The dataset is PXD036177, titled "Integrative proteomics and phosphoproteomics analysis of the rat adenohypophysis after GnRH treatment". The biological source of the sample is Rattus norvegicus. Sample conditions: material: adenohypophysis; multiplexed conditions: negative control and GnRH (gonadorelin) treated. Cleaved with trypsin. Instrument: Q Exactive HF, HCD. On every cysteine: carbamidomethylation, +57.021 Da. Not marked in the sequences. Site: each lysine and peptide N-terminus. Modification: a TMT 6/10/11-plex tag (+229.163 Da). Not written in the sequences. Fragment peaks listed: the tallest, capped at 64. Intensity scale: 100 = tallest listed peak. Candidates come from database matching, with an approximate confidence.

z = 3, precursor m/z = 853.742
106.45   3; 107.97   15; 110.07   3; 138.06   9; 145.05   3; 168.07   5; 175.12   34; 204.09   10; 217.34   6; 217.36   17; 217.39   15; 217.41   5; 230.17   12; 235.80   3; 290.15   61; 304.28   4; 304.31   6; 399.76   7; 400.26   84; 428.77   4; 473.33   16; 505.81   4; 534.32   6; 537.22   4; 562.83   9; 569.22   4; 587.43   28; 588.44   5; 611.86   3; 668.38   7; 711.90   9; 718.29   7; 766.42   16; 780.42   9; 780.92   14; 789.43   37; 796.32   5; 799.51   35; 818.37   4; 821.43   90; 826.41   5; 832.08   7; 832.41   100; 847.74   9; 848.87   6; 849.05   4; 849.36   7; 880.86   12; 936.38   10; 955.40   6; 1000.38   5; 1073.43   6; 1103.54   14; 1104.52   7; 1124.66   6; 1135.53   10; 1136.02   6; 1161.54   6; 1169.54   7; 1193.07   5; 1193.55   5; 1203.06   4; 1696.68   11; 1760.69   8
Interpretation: KPDGPGGGPGGSHM[Oxidation]GGNYGDDR (confident)
Modifications: oxidation on M14; Monoisotopic mass: 2558.1974 Da; Cleavages seen: 12 of 21; Observed mass: 2558.204 Da
Fragment assignments:
  175.12 y1
  290.15 y2
  796.32 y7
  1000.38 y9
  569.22 y10++
  718.29 y14++
  1760.69 y19
  880.86 y19++
  587.43 b1
  799.51 b3
  400.26 b3++
  428.77 b4++
  505.81 b6++
  534.32 b7++
  1124.66 b8
  562.83 b8++
  668.38 b11++
  711.90 b12++
  780.42 b13++
  1135.53 b20++
  1193.07 b21++
  936.38 y9-CH4SO
  832.41 parent-CH4SO+++
  847.74 parent-H2O+++
  110.07 imm H
  230.17 tag ion
  780.92 b13++ iso1